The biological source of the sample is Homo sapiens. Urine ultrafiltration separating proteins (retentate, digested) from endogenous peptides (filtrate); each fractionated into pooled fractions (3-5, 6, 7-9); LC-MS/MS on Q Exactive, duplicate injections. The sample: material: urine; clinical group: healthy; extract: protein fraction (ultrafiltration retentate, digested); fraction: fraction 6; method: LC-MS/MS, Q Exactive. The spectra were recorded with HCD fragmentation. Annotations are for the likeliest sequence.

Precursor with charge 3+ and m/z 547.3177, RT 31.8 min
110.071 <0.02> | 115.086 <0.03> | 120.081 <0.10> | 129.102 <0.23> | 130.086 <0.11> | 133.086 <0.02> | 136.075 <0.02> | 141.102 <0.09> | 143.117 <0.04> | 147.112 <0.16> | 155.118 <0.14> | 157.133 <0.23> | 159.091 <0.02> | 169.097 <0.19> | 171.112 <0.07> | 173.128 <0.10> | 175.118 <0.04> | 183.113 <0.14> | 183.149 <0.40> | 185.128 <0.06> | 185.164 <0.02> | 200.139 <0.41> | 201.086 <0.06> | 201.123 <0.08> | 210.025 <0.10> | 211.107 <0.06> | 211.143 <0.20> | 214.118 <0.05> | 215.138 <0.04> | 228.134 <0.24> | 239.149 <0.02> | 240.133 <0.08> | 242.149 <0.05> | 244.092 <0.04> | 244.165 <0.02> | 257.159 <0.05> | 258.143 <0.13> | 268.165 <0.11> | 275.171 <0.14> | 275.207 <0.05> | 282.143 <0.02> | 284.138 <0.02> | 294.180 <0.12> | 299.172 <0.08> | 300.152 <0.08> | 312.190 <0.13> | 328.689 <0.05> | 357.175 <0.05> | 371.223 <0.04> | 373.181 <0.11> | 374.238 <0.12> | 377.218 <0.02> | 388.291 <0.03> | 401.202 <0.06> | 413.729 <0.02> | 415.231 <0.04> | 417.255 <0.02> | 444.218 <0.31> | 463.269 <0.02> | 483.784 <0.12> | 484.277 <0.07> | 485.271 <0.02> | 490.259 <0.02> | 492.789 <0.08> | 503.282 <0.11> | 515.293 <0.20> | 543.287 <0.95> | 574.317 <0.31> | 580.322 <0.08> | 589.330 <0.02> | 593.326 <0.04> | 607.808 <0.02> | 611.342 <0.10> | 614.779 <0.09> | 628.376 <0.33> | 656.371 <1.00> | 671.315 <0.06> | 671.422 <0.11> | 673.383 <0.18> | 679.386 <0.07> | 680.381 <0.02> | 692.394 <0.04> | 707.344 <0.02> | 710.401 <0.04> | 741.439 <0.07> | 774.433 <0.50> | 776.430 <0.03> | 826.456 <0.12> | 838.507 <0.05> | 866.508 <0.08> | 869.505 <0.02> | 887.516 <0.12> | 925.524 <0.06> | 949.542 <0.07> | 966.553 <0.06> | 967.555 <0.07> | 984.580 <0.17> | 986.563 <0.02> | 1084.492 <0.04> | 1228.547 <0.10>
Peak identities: y1+ +K = 147.11, y2+ +Q = 275.17, y3+ +V = 374.24, y4+ +E = 503.28, y5+ +A = 574.32, y6+ +V = 673.38, y7+ +T = 774.43, y8+ +L = 887.52, y9++ +P = 492.79, b3+ +RTD = 373.18, b4+ +A = 444.22, b5+ +V = 543.29, b6+ +L = 656.37, b6++ = 328.69, b7++ +P = 377.22, b8+ +L = 866.51, b9+ +T = 967.56, b9++ = 484.28, y1-H2O+ = 129.10, y1-NH3+ = 130.09, y2-H2O+ = 257.16, y2-NH3+ = 258.14, y4-H2O+ = 485.27, y8-H2O+ = 869.51, y9-H2O+ = 966.55, y9-H2O++ = 483.78, b9-H2O+ = 949.54, a5+ = 515.29, a6+ = 628.38, a8+ = 838.51, internal AV-CO = 143.12, internal AV = 171.11, internal TV-CO = 173.13, internal TV-H2O = 183.11, internal LP-CO = 183.15, internal VQ-CO = 200.14, internal AE = 201.09, internal TV = 201.12, internal LP = 211.14, internal LT = 215.14, internal VQ = 228.13, internal VAE-H2O = 282.14, internal PLT-H2O = 294.18, internal VAE = 300.15, internal PLT = 312.19, internal EVQ = 357.18, internal TVAE = 401.20, internal PLTVAE = 611.34
Putative peptide: RTDAVLPLTVAEVQK
Certainty: 99%
Elemental formula: C72H126N20O23
Theoretical neutral mass: 1638.9305 Da
Error: +0.5 ppm
Cleavages seen: 12 of 14
Organism: Homo sapiens
Residues whose order the peaks leave open: R1-D3